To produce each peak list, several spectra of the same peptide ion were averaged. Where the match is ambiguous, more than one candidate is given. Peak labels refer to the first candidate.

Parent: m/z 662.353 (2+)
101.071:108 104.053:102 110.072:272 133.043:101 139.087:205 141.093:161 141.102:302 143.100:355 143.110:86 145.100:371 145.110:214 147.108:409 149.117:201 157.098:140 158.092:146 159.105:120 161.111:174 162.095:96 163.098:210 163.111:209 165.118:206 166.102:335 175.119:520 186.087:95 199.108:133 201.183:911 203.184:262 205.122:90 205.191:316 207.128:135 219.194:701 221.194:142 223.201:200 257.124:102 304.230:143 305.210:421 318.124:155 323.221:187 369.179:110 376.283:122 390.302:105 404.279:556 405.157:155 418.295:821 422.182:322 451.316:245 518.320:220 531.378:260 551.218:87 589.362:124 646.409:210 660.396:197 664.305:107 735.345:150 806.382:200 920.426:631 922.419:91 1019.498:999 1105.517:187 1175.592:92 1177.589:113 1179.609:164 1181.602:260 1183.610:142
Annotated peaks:
* 175.119 = y(1)
* 422.182 = y(3)
* 551.218 = y(4)
* 664.305 = y(5)
* 735.345 = y(6)
* 806.382 = y(7)
* 920.426 = y(8)
* 404.279 = b(1)
* 518.320 = b(2)
* 589.362 = b(3)
* 660.396 = b(4)
* 158.092 = y(1)-NH3
* 318.124 = y(2)-NH3
* 405.157 = y(3)-NH3
* 376.283 = a(1)
* 257.124 = internal NAA
* 133.043 = imm C(cam)
* 305.210 = intact tag
Hits:
#1 [+304.2054]-VNAALESC[+57.0215]R: 0.99
Modifications: an iTRAQ 8-plex tag on the N-terminus and carbamidomethylation on C8 | Molecular formula: C47[13C]7H94N17[15N]O18S | Cleavages seen: 7 of 8 | Source protein: Probable phosphoglycerate mutase GpmB (gpmB, P0A7A2) | Protein positions: 129-137

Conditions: The sample was prepared from Escherichia coli. Note that fragmentation was by HCD.